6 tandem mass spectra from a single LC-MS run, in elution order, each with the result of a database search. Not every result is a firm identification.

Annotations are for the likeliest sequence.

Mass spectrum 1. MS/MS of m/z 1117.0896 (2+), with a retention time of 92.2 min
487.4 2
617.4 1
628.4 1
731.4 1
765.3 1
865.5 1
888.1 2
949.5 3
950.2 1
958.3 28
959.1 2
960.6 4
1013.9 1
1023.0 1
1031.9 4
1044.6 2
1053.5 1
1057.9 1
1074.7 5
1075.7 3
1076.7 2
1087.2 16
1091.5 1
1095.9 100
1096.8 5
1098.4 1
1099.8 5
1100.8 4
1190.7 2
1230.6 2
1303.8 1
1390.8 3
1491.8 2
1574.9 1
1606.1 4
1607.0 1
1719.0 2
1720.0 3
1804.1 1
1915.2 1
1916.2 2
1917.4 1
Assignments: 731.4 -> y6 | 960.6 -> y8 | 1190.7 -> y10 | 1390.8 -> y12 | 1491.8 -> y13 | 1606.1 -> y14 | 958.3 -> y17²⁺ | 1031.9 -> y18²⁺ | 1607.0 -> y14+i
Candidate: [Carbamyl]-KFPVLNTSIDDKTDEVIQK
Conf.: moderate, 75%
Alternative assignments: K[Carbamyl]FPVLNTSIDDKTDEVIQK, very low, 15%

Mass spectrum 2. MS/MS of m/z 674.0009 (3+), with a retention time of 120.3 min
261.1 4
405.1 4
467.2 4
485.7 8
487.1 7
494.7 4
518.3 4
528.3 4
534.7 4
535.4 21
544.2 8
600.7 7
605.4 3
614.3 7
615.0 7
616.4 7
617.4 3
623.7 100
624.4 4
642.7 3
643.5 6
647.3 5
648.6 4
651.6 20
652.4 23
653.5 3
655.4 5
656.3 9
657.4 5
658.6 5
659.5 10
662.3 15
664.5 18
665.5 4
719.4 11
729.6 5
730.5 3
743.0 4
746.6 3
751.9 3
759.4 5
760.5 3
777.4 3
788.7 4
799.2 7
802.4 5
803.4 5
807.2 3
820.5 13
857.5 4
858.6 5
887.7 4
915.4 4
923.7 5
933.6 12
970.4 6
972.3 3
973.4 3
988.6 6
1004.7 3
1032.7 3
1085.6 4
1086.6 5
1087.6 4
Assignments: 405.1 -> y3 | 518.3 -> y4 | 605.4 -> y5 | 719.4 -> y6 | 820.5 -> y7 | 933.6 -> y8 | 1032.7 -> y9 | 528.3 -> b5 | 988.6 -> b9 | 544.2 -> b10²⁺ | 651.6 -> b12²⁺ | 485.7 -> b9-H2O²⁺ | 535.4 -> b10-H2O²⁺
Candidate: [Carbamidomethyl]-VGDQAPDFTVLTNSLEEK
Conf.: moderate, 65%
Alternative assignments: none in contention

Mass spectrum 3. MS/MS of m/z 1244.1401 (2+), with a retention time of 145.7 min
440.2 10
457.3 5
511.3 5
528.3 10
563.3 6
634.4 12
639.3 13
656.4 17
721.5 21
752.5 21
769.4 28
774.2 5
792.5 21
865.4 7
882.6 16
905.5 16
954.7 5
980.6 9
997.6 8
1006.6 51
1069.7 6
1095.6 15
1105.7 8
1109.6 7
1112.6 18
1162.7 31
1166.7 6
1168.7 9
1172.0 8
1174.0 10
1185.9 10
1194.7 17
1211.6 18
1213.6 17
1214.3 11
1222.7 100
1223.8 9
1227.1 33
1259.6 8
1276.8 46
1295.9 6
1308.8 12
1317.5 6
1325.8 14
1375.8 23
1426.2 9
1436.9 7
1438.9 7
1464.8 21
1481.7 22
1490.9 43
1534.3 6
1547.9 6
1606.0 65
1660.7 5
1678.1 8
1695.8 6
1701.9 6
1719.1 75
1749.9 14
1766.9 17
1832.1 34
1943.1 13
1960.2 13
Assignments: 563.3 -> y5 | 634.4 -> y6 | 721.5 -> y7 | 792.5 -> y8 | 905.5 -> y9 | 1006.6 -> y10 | 1105.7 -> y11 | 1162.7 -> y12 | 1276.8 -> y13 | 1375.8 -> y14 | 1490.9 -> y15 | 1606.0 -> y16 | 1719.1 -> y17 | 1832.1 -> y18 | 1960.2 -> y19 | 457.3 -> b3 | 528.3 -> b4 | 656.4 -> b5 | 769.4 -> b6 | 882.6 -> b7 | 997.6 -> b8 | 1112.6 -> b9 | 1211.6 -> b10 | 1325.8 -> b11 | 1481.7 -> b13 | 1695.8 -> b15 | 1766.9 -> b16 | 1701.9 -> y17-NH3 | 1943.1 -> y19-NH3 | 511.3 -> b4-NH3 | 639.3 -> b5-NH3 | 752.5 -> b6-NH3 | 865.4 -> b7-NH3 | 1095.6 -> b9-NH3 | 1194.7 -> b10-NH3 | 1308.8 -> b11-NH3 | 1464.8 -> b13-NH3 | 1678.1 -> b15-H2O | 1749.9 -> b16-NH3 | 980.6 -> b8-NH3 or y19²⁺
Candidate: [Carbamyl]-HIYAQIIDDVNGVTLASASTLDK
Conf.: moderate, 80%
Alternative assignments: none in contention

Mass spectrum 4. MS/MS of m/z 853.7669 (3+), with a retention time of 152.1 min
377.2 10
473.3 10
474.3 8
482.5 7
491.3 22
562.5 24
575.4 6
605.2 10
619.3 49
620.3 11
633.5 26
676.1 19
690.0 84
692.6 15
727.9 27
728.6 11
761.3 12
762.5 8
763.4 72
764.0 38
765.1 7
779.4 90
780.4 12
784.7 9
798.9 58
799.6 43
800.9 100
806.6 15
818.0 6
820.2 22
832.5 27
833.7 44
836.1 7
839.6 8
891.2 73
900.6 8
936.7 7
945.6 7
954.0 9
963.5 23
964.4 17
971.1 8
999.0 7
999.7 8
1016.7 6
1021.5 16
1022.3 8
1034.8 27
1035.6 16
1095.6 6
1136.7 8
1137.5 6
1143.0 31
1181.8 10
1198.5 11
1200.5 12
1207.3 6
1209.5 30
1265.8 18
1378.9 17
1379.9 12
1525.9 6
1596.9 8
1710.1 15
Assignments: 377.2 -> y3 | 491.3 -> y4 | 562.5 -> y5 | 619.3 -> y6 | 779.4 -> y7 | 963.5 -> y9 | 1034.8 -> y10 | 1181.8 -> y11 | 1209.5 -> y22²⁺ | 806.6 -> y22³⁺ | 1265.8 -> b11 | 633.5 -> b11²⁺ | 1378.9 -> b12 | 690.0 -> b12²⁺ | 1525.9 -> b13 | 763.4 -> b13²⁺ | 1596.9 -> b14 | 798.9 -> b14²⁺ | 1710.1 -> b15 | 891.2 -> b16²⁺ | 971.1 -> b17²⁺ | 999.7 -> b18²⁺ | 1143.0 -> b21²⁺ | 1207.3 -> b22²⁺ | 473.3 -> y4-H2O | 761.3 -> y7-H2O | 832.5 -> y8-H2O | 1016.7 -> y10-H2O | 936.7 -> y17-H2O²⁺ | 620.3 -> y6+i | 964.4 -> y9+i | 1035.6 -> y10+i | 1379.9 -> b12+i
Candidate: [Carbamyl]-VPLFGIC[Carbamidomethyl]LGHQLFALAC[Carbamidomethyl]GANTEK
Conf.: moderate, 80%
Alternative assignments: none in contention

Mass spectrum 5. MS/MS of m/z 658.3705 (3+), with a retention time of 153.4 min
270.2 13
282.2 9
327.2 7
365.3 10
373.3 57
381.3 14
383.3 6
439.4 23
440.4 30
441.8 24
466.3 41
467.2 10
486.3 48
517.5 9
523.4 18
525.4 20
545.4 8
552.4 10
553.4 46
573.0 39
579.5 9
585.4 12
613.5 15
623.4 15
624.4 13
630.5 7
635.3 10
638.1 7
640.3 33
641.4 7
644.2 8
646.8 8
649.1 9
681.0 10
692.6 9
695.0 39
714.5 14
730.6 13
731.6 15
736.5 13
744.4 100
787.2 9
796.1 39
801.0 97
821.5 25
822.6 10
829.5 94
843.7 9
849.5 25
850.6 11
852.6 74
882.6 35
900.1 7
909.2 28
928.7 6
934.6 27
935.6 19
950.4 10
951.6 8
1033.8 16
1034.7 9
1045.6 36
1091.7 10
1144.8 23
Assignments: 373.3 -> y3 | 486.3 -> y4 | 585.4 -> y5 | 714.5 -> y6 | 829.5 -> y7 | 928.7 -> y8 | 1091.7 -> y9 | 681.0 -> y11²⁺ | 731.6 -> y12²⁺ | 796.1 -> y13²⁺ | 852.6 -> y14²⁺ | 909.2 -> y15²⁺ | 270.2 -> b2 | 383.3 -> b3 | 613.5 -> b5 | 882.6 -> b7 | 441.8 -> b7²⁺ | 1045.6 -> b8 | 523.4 -> b8²⁺ | 1144.8 -> b9 | 573.0 -> b9²⁺ | 630.5 -> b10²⁺ | 695.0 -> b11²⁺ | 744.4 -> b12²⁺ | 801.0 -> b13²⁺ | 849.5 -> b14²⁺ | 843.7 -> y14-H2O²⁺ | 900.1 -> y15-H2O²⁺ | 365.3 -> b3-H2O
Candidate: [Carbamyl]-LILETIRYVDEVIPEK
Conf.: moderate, 80%
Alternative assignments: none in contention

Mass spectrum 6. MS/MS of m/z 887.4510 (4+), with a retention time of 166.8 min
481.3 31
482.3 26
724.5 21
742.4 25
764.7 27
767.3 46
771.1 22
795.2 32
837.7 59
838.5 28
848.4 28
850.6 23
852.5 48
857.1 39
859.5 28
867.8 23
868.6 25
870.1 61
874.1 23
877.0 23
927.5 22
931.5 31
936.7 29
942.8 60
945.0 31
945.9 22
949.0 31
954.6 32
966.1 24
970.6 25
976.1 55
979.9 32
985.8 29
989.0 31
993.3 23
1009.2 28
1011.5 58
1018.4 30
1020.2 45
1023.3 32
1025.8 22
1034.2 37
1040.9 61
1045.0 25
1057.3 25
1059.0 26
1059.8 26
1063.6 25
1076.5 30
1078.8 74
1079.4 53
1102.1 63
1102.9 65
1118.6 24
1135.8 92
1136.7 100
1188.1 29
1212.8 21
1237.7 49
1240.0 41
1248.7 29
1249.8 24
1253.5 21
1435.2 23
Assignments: 481.3 -> y4 | 837.7 -> y7 | 1237.7 -> y11 | 1135.8 -> y20²⁺ | 852.5 -> b9 | 795.2 -> b16²⁺ | 945.0 -> b19²⁺ | 989.0 -> b20²⁺ | 771.1 -> b22³⁺ | 1248.7 -> b24²⁺
Candidate: VTADSGIHARPATVLVQTASK[Carbamyl]YDADVNLEYNGK
Conf.: very low, 35%
Alternative assignments: none in contention

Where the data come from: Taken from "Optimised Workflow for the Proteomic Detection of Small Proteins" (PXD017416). In terms of species, the sample is from Bacillus subtilis subsp. subtilis str. 168. The sample: strain: 168 trp+; material: cells; extract: Lys-C digest; method: LTQ Orbitrap Elite, CID. These are CID spectra. Fragment tolerance: 0.5 m/z.